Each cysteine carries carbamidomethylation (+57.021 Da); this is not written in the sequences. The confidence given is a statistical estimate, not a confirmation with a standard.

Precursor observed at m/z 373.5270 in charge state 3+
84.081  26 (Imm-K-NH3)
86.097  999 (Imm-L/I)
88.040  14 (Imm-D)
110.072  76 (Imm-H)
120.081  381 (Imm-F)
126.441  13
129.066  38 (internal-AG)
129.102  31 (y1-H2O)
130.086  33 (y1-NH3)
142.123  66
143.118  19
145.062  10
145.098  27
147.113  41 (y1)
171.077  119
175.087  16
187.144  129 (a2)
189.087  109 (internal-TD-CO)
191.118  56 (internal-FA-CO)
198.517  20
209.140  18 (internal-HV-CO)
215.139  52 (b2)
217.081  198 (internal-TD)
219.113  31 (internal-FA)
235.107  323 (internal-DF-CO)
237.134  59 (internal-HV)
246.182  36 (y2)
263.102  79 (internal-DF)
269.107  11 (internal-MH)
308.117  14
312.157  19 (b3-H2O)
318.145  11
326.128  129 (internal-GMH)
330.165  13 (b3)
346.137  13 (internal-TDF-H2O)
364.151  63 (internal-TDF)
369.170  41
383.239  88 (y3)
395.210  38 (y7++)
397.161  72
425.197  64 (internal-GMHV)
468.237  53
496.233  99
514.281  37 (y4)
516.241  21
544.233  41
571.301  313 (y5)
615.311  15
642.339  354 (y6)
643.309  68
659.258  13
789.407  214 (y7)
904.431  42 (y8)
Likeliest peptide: ITDFAGMHVK 99%
Mods: none
Formula: C50H79N13O14S
Calculated monoisotopic mass: 1117.5590 Da
Precursor mass error: +0.1 ppm
Matched intensity: 85%
Bonds covered: 8 of 9
Protein: Isoleucine--tRNA ligase, cytoplasmic (SMACR_07812, A0A8S8ZH26)
Location: 358-367
Observed mass: 1117.559 Da

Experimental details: Source species: Sordaria macrospora. Conditions of this sample: strain: R19027 (wild type); genotype: wild type; genome: PRJNA391581; material: mycelium; time: 7 days; medium: BMM liquid medium; method: trypsin digestion, pH 8. The protease here was trypsin.